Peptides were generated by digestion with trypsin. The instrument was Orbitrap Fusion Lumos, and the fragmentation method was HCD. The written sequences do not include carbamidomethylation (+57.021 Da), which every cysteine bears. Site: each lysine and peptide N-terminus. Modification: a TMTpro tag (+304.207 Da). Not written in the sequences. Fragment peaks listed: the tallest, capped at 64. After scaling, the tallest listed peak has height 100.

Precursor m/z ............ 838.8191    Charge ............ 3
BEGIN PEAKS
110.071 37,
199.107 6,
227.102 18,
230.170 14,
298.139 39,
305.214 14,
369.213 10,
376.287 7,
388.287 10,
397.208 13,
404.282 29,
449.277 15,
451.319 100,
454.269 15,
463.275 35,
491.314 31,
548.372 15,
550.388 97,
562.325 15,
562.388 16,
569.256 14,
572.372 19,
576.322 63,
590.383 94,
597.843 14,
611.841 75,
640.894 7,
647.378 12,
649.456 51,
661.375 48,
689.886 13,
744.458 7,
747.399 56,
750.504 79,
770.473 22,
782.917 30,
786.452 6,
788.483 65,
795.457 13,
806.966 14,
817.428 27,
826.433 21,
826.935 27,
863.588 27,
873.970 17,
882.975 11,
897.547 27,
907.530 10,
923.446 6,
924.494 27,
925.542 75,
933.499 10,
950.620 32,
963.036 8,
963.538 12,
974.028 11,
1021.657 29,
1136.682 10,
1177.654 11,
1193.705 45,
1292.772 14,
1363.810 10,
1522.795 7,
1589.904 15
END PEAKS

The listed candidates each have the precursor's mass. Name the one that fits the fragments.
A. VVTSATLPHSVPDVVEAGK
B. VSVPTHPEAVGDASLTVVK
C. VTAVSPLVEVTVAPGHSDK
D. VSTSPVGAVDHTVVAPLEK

VSVPTHPEAVGDASLTVVK, listed as B. Ion matches (b and y): 2 for A, 29 for B, 2 for C and 3 for D.

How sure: high
Annotated peaks: 110.071 is immonium H, 199.107 is internal PT, 227.102 is internal PE, 298.139 is internal PEA, 305.214 is cleaved tag, 376.287 is a1, 397.208 is internal PEAV, 404.282 is b1, 451.319 is y1, 454.269 is b6-H2O^2, 463.275 is b6^2, 491.314 is b2, 550.388 is y2, 562.388 is a3, 569.256 is internal PEAVGD, 572.372 is b3-H2O, 576.322 is b8^2, 590.383 is b3, 611.841 is b9^2, 649.456 is y3, 661.375 is b10^2, 689.886 is b11^2, 747.399 is b12^2, 750.504 is y4, 770.473 is b5-H2O, 782.917 is b13^2, 786.452 is y13-H2O^2, 788.483 is b5, 795.457 is y13^2, 817.428 is b14-H2O^2, 826.433 is b14^2, 826.935 is b14^2 M+1, 863.588 is y5, 873.970 is b15-H2O^2, 882.975 is b15^2, 897.547 is a6, 907.530 is b6-H2O, 924.494 is b16-H2O^2, 925.542 is b6, 933.499 is b16^2, 950.620 is y6, 963.036 is y16^2, 963.538 is y16^2 M+1, 974.028 is b17-H2O^2, 1021.657 is y7, 1136.682 is y8, 1193.705 is y9, 1292.772 is y10, 1363.810 is y11, 1589.904 is y13